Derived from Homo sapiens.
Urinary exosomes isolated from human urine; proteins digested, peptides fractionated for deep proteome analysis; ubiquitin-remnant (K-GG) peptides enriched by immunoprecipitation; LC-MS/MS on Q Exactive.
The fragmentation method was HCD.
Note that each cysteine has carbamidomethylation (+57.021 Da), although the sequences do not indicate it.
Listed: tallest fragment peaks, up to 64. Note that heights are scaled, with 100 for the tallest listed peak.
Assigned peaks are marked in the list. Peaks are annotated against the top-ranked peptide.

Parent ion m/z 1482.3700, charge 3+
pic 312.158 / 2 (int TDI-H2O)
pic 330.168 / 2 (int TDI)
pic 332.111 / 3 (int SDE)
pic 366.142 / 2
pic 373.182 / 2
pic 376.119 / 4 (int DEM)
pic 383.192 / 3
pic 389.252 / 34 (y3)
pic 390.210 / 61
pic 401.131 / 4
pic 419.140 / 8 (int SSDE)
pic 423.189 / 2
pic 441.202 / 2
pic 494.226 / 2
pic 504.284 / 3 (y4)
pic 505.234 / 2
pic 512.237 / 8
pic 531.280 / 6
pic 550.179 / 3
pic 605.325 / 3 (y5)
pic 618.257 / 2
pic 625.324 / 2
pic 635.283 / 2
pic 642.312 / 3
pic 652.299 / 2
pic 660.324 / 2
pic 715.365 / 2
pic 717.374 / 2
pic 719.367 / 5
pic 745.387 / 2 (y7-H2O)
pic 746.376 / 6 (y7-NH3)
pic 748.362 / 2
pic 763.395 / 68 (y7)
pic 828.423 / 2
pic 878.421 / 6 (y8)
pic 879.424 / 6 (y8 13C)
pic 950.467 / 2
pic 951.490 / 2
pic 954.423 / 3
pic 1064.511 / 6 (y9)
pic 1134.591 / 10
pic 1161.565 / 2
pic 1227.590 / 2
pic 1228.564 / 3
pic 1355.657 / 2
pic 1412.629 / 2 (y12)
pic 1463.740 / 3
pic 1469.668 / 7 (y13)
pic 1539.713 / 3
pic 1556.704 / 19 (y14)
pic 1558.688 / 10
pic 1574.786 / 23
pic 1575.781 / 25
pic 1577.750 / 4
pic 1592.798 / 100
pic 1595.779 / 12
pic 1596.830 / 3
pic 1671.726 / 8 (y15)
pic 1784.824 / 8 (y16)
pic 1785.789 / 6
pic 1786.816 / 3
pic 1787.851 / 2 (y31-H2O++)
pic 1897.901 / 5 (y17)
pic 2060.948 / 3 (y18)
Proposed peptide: (ac)-AALAHYSPTKELNRKLSSDEMYLLDSGGQYWDGTTDITR - highly likely
Intensity explained: 38%; Protein: Xaa-Pro aminopeptidase 2 (XPNPEP2, O43895); Protein positions: 426-464; Protein's organism: Homo sapiens; Observed mass: 4444.088 Da